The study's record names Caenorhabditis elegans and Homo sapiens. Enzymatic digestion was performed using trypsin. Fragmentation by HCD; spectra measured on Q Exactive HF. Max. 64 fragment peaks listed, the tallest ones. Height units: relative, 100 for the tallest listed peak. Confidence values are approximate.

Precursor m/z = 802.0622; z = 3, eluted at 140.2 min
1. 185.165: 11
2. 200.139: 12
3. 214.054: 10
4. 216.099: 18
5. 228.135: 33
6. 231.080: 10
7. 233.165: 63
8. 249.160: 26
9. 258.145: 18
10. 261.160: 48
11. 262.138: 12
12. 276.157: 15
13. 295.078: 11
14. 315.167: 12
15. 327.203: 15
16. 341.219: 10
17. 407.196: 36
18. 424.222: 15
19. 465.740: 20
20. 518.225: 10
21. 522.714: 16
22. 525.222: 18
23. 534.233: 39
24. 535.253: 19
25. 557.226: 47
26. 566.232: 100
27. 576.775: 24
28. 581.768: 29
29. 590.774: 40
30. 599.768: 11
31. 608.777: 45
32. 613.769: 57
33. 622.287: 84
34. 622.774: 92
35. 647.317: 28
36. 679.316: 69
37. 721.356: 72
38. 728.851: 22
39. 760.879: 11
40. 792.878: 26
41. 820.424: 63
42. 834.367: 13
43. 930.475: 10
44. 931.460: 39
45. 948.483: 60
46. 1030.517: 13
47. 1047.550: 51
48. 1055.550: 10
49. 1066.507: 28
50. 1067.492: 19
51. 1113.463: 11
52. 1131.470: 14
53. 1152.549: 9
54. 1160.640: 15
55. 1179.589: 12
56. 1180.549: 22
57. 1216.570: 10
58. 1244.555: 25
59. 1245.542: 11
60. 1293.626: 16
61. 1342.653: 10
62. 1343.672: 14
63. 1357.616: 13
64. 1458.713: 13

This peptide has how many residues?
20 amino acid residues.

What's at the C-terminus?
It is lysine (K).

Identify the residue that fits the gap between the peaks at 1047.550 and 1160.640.
Spacing 113.090 -> leucine or isoleucine (L/I), residue mass 113.084.

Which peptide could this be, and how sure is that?
M(ox)M(ox)HTRPEESLLVQVVSQMEK [0.99]

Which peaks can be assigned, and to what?
276.16 [y2], 407.20 [y3], 535.25 [y4], 622.29 [y5], 721.36 [y6], 820.42 [y7], 948.48 [y8], 1047.55 [y9], 1160.64 [y10], 1055.55 [y18(2+)], 295.08 [b2], 522.71 [b8(2+)], 566.23 [b9(2+)], 622.77 [b10(2+)], 1357.62 [b11], 679.32 [b11(2+)], 728.85 [b12(2+)], 792.88 [b13(2+)], 258.15 [y2-H2O], 518.23 [y4-NH3], 930.48 [y8-H2O], 931.46 [y8-NH3], 465.74 [y8-H2O(2+)], 1030.52 [y9-NH3], 231.08 [b2-CH4SO], 557.23 [b9-H2O(2+)], 1180.55 [b10-CH4SO], 613.77 [b10-H2O(2+)], 1293.63 [b11-CH4SO], 200.14 [int. VQ-CO], 216.10 [int. SQ], 228.14 [int. VQ], 315.17 [int. VSQ], 327.20 [int. VQV], 341.22 [int. LVQ]

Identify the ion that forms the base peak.
The ion b9(2+) accounts for m/z 566.232: the first 9 residues (MMHTRPEES), charge 2+.

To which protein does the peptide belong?
Vitellogenin-1 (vit-1, P55155, Caenorhabditis elegans), residues 586 to 605 (other genes whose proteins hold it: 1).

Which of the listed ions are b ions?
b2, b8, b9, b10, b11, b12 and b13.

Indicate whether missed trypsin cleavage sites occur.
Missed sites: 0.